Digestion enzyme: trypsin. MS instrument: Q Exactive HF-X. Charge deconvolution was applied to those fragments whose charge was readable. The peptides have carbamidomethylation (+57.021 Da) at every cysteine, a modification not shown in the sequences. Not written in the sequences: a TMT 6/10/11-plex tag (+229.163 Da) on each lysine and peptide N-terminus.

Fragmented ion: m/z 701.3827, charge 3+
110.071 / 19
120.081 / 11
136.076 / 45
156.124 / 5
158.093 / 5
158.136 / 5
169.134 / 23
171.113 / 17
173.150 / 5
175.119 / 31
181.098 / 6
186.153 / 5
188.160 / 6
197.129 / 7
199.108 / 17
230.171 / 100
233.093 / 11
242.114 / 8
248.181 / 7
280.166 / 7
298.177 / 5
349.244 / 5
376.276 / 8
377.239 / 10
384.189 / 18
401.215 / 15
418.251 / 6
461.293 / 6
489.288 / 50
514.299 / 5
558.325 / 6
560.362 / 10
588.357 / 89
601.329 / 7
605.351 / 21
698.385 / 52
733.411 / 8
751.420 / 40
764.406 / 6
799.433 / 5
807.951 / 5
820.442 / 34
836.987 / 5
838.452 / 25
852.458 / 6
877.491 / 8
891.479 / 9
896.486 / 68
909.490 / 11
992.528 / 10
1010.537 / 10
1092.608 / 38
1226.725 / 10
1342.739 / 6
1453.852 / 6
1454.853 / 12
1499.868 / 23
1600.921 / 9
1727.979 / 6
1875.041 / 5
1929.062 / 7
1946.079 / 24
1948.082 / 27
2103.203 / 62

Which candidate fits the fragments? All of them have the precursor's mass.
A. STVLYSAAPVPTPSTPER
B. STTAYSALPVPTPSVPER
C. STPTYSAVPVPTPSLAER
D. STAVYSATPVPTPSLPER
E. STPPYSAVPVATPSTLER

Answer D: STAVYSATPVPTPSLPER.

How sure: 99%
Interpreted peaks: 175.119 y1 +R, 401.215 y3 +PE, 514.299 y4 +L, 601.329 y5 +S, 698.385 y6 +P, 799.433 y7 +T, 896.486 y8 +P, 1092.608 y10 +PV, 418.251 b2 +ST, 489.288 b3 +A, 588.357 b4 +V, 751.420 b5 +Y, 838.452 b6 +S, 909.490 b7 +A, 1010.537 b8 +T, 158.093 y1-17, 384.189 y3-17, 733.411 b5-18, 820.442 b6-18, 891.479 b7-18, 992.528 b8-18, 461.293 a3, 560.362 a4, 169.134 internal PV-28, 171.113 internal AV, 181.098 internal TP-18, 197.129 internal PV, 199.108 internal TP, 280.166 internal TPV-18, 298.177 internal TPV, 136.076 imm. Y, 230.171 tag ion